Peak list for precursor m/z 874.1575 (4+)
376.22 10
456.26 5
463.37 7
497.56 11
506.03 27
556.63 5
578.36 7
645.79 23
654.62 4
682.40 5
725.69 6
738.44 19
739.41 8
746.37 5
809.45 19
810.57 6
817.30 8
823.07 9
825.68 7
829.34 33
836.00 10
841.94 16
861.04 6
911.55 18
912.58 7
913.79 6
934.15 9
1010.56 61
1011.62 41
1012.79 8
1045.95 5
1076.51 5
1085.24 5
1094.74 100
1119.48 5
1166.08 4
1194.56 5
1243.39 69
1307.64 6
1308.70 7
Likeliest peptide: [+229.1629]-TSTYDNVPSLPGS[+79.9663]PGEEASALSSQAC[+57.0215]DSK[+229.1629] [low]; else [+229.1629]-TSTYDNVPSLPGSPGEEAS[+79.9663]ALSSQAC[+57.0215]DSK[+229.1629] [very low]; else [+229.1629]-TSTYDNVPSLPGSPGEEASALS[+79.9663]SQAC[+57.0215]DSK[+229.1629] [very low]; else [+229.1629]-TSTYDNVPSLPGSPGEEASALSS[+79.9663]QAC[+57.0215]DSK[+229.1629] [very low]
The fragments leave the site open.
Protein match: Rho GTPase-activating protein 25 (ARHGAP25, P42331)
Measured neutral mass: 3492.601 Da
Fragment ions under the best match:
* 376.22 = y1
* 463.37 = y2
* 506.03 = b7++
* 578.36 = y3
* 682.40 = b4
* 738.44 = y4
* 739.41 = y4 isotope
* 809.45 = y5
* 810.57 = y5 isotope
* 911.55 = b6
* 912.58 = b6 isotope
* 1010.56 = b7
* 1011.62 = b7 isotope
* 1243.39 = y23-H3PO4++
* 1307.64 = b10

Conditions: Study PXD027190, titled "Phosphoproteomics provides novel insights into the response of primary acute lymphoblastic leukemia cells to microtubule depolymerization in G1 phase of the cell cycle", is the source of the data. Source species: Homo sapiens. The study asks which protein expression and phosphorylation changes follow microtubule depolymerization by vincristine in G1-phase primary acute lymphoblastic leukemia cells. Elutriated G1 cells were treated with vehicle or vincristine for 12 h, with or without palbociclib pretreatment to block death induction, in biological triplicate and measured by TMT-multiplexed phosphoproteomics and total proteomics. Experimental condition: strain: ALL-5 primary acute lymphoblastic leukemia cells; material: cells (G1 phase, elutriated); health: acute lymphoblastic leukemia; medium: Iscove's Modified Dulbecco's Medium with supplements; extract: phosphopeptide enriched (TiO2 and Fe-NTA). The enzyme used for digestion was trypsin. The instrument was Orbitrap Fusion Lumos. Fragment masses are of low resolution, good to about 0.5 m/z.